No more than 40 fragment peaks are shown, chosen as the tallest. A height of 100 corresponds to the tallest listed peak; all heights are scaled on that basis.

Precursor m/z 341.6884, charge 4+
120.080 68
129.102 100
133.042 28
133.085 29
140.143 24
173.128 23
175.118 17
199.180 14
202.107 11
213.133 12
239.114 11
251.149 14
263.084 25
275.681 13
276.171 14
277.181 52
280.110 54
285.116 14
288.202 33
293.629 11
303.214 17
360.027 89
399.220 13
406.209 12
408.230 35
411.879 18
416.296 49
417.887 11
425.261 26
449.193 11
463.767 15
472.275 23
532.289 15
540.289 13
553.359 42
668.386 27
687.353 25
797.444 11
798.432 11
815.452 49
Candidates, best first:
1. IC[Carbamidomethyl]FKFDHLRK (near certain, 99%)
PTMs: carbamidomethylation on C2 | Elemental formula: C63H98N18O14S | Theoretical neutral mass: 1362.7231 Da | Precursor mass error: +1.0 ppm | Bond coverage: 6 of 9 | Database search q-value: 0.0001 | Source protein: F-actin-capping protein subunit alpha-2 (Capza2, P47754) | Position in protein: 94-103 | Taxon: Mus musculus | Precursor neutral mass: 1362.724 Da | Order taken from the database: I1-F3, R9-K10
Peaks accounted for: immonium F 120.080, y1-H2O 129.102, immonium C(cam) 133.042, y4++ 277.181, y2 303.214, y6-H2O++ 399.220, y6++ 408.230, y3 416.296, y7-NH3++ 463.767, y7++ 472.275, y4 553.359, y5 668.386, y6-H2O 797.444, y6-NH3 798.432, y6 815.452

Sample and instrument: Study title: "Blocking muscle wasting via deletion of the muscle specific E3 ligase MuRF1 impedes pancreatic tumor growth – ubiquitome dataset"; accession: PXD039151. Source species: Mus musculus. Recorded for this sample: material: tibialis anterior muscle (pooled); extract: diGly (K-ε-GG) ubiquitin remnant peptide enrichment. Proteolytic enzyme: trypsin. Which instrument and fragmentation? Orbitrap Fusion Lumos and HCD.